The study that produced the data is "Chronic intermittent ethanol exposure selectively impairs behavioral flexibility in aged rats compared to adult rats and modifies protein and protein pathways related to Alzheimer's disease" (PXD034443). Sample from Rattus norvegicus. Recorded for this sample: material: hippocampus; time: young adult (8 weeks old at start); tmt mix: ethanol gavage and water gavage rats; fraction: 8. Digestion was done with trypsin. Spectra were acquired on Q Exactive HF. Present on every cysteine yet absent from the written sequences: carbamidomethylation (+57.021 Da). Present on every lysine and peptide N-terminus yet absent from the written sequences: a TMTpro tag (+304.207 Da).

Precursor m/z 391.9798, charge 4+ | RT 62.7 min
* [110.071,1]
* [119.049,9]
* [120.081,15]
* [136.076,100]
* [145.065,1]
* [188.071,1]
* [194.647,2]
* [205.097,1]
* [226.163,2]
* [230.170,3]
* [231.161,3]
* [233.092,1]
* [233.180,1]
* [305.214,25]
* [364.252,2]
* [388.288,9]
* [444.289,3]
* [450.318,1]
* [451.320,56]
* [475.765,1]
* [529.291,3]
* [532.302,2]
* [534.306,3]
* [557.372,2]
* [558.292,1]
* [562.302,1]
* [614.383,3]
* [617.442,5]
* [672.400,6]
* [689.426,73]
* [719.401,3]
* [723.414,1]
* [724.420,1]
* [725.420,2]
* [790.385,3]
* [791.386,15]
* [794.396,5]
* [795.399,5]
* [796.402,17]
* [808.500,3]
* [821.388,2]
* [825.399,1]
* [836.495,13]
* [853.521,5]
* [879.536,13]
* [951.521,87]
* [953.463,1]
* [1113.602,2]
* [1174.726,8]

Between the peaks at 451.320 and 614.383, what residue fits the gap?
Gap 163.063: tyrosine (Y), residue mass 163.063.

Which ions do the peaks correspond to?
451.320 (y1 +K), 226.163 (y1²⁺), 614.383 (y2 +Y), 231.161 (b1²⁺ +R), 689.426 (b3 +LD), 836.495 (b4 +F), 951.521 (b5 +D), 557.372 (b2-NH3), 672.400 (b3-NH3), 808.500 (a4), 120.081 (F immonium), 136.076 (Y immonium), 305.214 (whole tag)

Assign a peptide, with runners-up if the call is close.
RLDFDYK
Assignment confidence: 0.95

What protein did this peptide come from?
Endophilin-A2 (Sh3gl1, O35964), residues 165 to 171; number of other genes with the same peptide: 1.

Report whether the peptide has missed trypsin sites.
Yes, 1: after R1.

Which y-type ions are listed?
y1 and y2.